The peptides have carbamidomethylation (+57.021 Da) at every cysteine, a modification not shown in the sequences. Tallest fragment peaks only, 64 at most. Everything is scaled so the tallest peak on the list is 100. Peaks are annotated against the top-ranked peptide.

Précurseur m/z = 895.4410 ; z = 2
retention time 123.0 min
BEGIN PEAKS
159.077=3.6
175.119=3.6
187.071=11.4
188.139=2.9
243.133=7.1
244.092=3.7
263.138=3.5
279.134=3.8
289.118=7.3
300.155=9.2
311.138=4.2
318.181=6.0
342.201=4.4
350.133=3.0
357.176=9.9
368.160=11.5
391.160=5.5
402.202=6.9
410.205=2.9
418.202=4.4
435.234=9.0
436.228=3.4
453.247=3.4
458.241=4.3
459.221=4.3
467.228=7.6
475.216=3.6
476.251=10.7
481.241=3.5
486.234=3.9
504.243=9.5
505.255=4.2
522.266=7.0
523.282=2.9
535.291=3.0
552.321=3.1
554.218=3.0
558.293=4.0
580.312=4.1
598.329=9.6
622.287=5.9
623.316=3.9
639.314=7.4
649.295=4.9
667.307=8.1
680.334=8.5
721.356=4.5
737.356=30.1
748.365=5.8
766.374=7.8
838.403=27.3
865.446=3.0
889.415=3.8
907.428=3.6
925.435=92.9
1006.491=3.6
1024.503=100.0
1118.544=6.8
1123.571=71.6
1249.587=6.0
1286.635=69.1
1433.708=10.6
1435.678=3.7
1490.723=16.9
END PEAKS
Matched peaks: 159.077 a2, 175.119 y1, 187.071 b2, 243.133 internal EL, 263.138 internal YV, 300.155 b3, 311.138 internal FY, 318.181 internal LGF, 357.176 b4, 368.160 internal GFY, 410.205 internal FYV, 435.234 y3, 467.228 internal GFYV, 476.251 a5, 481.241 internal LGFY, 486.234 b5-H2O, 504.243 b5, 522.266 y4, 623.316 y5, 639.314 a6, 649.295 b6-H2O, 667.307 b6, 680.334 y6, 737.356 y7, 748.365 b7-H2O, 766.374 b7, 838.403 y8, 865.446 b8, 907.428 y9-H2O, 925.435 y9, 1006.491 y10-H2O, 1024.503 y10, 1123.571 y11, 1286.635 y12, 1433.708 y13, 1490.723 y14
Likeliest peptide: GELGFYVVSTGGTSPYR
Probability: 0.99
Not ruled out: n/a
Chemical formula: C81H120N20O26
Theoretical neutral mass: 1788.8683 Da
Bond coverage: 14 of 16
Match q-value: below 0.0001
Source protein: NADH-quinone oxidoreductase subunit C/D 1 (nuoC1, O66826)
Residues: 535-551
Species: Aquifex aeolicus
Measured neutral mass: 1788.867 Da
Stretches of unproven order: G1-E2, P15-Y16

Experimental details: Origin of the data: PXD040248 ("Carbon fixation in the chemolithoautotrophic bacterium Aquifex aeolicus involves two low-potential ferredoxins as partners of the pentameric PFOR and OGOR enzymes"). The sample material stems from Aquifex aeolicus. Experimental condition: strain: VF5; material: cells; medium: SME mineral medium with thiosulfate under H2/CO2; time: late exponential phase; extract: total protein extract (5% SDS), S-Trap digestion. Proteolytic enzyme: trypsin. The peptide ions were fragmented by HCD; the mass spectrometer was Q Exactive.